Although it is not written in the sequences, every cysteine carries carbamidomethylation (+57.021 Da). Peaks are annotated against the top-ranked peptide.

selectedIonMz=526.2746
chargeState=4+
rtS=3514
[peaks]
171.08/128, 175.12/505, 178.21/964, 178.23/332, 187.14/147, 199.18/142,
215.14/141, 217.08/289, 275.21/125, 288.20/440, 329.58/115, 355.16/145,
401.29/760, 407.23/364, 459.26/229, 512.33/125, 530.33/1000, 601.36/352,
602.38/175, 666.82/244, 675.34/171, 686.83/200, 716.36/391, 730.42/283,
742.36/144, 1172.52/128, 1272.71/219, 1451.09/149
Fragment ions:
y1 +R: 175.12
y2 +I: 288.20
y3 +I: 401.29
y4 +E: 530.33
y5 +A: 601.36
y11 2+: 666.82
y12 2+ +V: 716.36
b2 +TD: 217.08
b11 2+: 686.83
b12-H2O 2+: 742.36
Candidate sequences:
- TDIK[+114.0429]VVDRDSEEAEIIR	confident
Mods: a diglycine remnant of ubiquitin on K4; Error: +2.0 ppm; Explained intensity: 51%; Bond coverage: 9 of 16; Observed mass: 2101.069 Da; Order taken from the database: T1-D2, I3-V5, D7-E11

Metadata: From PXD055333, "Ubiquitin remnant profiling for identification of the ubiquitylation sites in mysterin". The biological material was derived from Homo sapiens. Experimental condition: strain: HEK293T; material: cells; genotype: mysterin ATPase mutant (K2426A/K2775A) overexpression; extract: K-ε-GG ubiquitin remnant peptide enrichment. Proteolysis: trypsin. The fragmentation method was HCD, and the measurements were made on Orbitrap Fusion Lumos.